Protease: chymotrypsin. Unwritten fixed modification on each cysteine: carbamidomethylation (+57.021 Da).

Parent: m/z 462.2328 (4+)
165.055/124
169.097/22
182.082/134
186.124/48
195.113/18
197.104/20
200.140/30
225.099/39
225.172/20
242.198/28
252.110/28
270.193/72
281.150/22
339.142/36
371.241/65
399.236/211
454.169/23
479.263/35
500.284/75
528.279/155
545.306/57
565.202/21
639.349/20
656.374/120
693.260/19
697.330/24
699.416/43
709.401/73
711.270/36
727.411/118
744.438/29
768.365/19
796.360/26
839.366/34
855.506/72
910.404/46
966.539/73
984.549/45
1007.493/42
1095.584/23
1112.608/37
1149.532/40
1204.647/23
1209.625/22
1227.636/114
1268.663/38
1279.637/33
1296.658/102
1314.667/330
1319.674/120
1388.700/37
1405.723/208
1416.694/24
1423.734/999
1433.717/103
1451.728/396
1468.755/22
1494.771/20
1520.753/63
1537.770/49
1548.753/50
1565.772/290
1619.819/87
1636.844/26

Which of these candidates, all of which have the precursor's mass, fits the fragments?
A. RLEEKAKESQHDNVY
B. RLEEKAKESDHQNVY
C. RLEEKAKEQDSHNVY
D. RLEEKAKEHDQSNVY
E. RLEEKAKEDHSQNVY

C = RLEEKAKEQDSHNVY.

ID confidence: high, 99%
Marked peaks: 182.082 -> y(1), 197.104 -> SH-CO internal, 200.140 -> KA internal, 225.099 -> SH internal, 242.198 -> a(2), 252.110 -> HN internal, 270.193 -> b(2), 281.150 -> y(2), 339.142 -> SHN internal, 371.241 -> a(3), 399.236 -> b(3), 454.169 -> DSHN internal, 500.284 -> a(4), 528.279 -> b(4), 639.349 -> b(5)-NH3, 656.374 -> b(5), 699.416 -> a(6), 709.401 -> b(6)-H2O, 727.411 -> b(6), 855.506 -> b(7), 966.539 -> b(8)-H2O, 984.549 -> b(8), 1095.584 -> b(9)-NH3, 1112.608 -> b(9), 1209.625 -> b(10)-H2O, 1227.636 -> b(10), 1296.658 -> b(11)-H2O, 1314.667 -> b(11), 1423.734 -> a(12), 1433.717 -> b(12)-H2O, 1451.728 -> b(12), 1537.770 -> a(13), 1548.753 -> b(13)-NH3, 1565.772 -> b(13)